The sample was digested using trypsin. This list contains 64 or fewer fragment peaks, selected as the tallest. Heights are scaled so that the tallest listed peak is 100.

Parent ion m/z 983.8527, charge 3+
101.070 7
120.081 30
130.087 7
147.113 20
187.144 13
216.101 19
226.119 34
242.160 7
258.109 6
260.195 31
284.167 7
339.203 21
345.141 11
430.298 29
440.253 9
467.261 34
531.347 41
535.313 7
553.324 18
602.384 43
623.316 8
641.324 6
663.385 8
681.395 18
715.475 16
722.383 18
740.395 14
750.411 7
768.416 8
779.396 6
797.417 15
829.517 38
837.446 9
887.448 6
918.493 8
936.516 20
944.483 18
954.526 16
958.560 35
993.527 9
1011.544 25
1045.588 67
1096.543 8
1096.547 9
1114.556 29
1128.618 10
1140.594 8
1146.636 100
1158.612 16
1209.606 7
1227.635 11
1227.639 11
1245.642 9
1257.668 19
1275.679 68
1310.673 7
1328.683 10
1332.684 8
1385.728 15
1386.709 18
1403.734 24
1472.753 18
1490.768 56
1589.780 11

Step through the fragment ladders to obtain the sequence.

The neutral mass is 2948.536 Da for the 3+ precursor at m/z 983.8527.

From the C-terminus, the y series, with water plus one proton (19.018) as its origin:
y1 147.113: +128.095 = K
y2 260.195: +113.082 = L/I
y4 430.298: +170.103 = perhaps A + V, or G + L/I (order unknown)
y5 531.347: +101.049 = T
y6 602.384: +71.037 = A
y7 715.475: +113.091 = L/I
y8 829.517: +114.042 = N
y9 958.560: +129.043 = E
y10 1045.588: +87.028 = S
y11 1146.636: +101.048 = T
y12 1275.679: +129.043 = E
y13 1403.734: +128.055 = Q
y14 1490.768: +87.034 = S
What is left from the last y ion to MH+: 1458.78 = an unresolved gap

b-ion ladder, read starting at the N-terminus, from a single proton (1.007):
b? 440.253: +439.246 = an unresolved gap
b? 553.324: +113.071 = L/I
b? 681.395: +128.071 = Q
b? 768.416: +87.021 = S
b? 954.526: +186.110 = perhaps S + V (order unknown)
b? 1011.544: +57.018 = G
b? 1158.612: +147.068 = F
b? 1245.642: +87.030 = S

From b 1245.642, y 1490.768 and the neutral mass: 214.14 = perhaps L/I + T (order unknown)

Together the steps give <439.246>LQS<186.110>GFS<214.14>SQETSENLAT<170.103>LK, with each open stretch written as its mass. Mass does not tell L from I, so L stands for either.

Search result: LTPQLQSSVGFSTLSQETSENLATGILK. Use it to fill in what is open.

Gap 439.246 -> LTPQ (439.243)
Gap 186.110 -> SV (186.100)
Gap 214.14 -> TL (214.132)
Gap 170.103 -> GI (170.106)
The whole peptide comes to 2948.534 Da, against 2948.536 measured.

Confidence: 99%
Assigned peaks: 101.070 [Imm-Q]; 120.081 [Imm-F]; 130.087 [y1-NH3]; 147.113 [y1]; 187.144 [y3++]; 226.119 [internal PQ]; 258.109 [internal QE]; 260.195 [y2]; 339.203 [internal PQL]; 345.141 [internal SQE]; 430.298 [y4]; 440.253 [b4]; 467.261 [internal PQLQ]; 531.347 [y5]; 553.324 [b5]; 602.384 [y6]; 641.324 [internal PQLQSS]; 663.385 [b6-H2O]; 681.395 [b6]; 715.475 [y7]; 750.411 [b7-H2O]; 768.416 [b7]; 829.517 [y8]; 837.446 [b8-H2O]; 887.448 [y17-H2O++]; 936.516 [b9-H2O]; 954.526 [b9]; 958.560 [y9]; 993.527 [b10-H2O]; 1011.544 [b10]; 1045.588 [y10]; 1128.618 [y11-H2O]; 1140.594 [b11-H2O]; 1146.636 [y11]; 1158.612 [b11]; 1227.635 [b12-H2O]; 1245.642 [b12]; 1257.668 [y12-H2O]; 1275.679 [y12]; 1310.673 [y25-H2O++]; 1328.683 [b13-H2O]; 1385.728 [y13-H2O]; 1386.709 [y13-NH3]; 1403.734 [y13]; 1472.753 [y14-H2O]; 1490.768 [y14]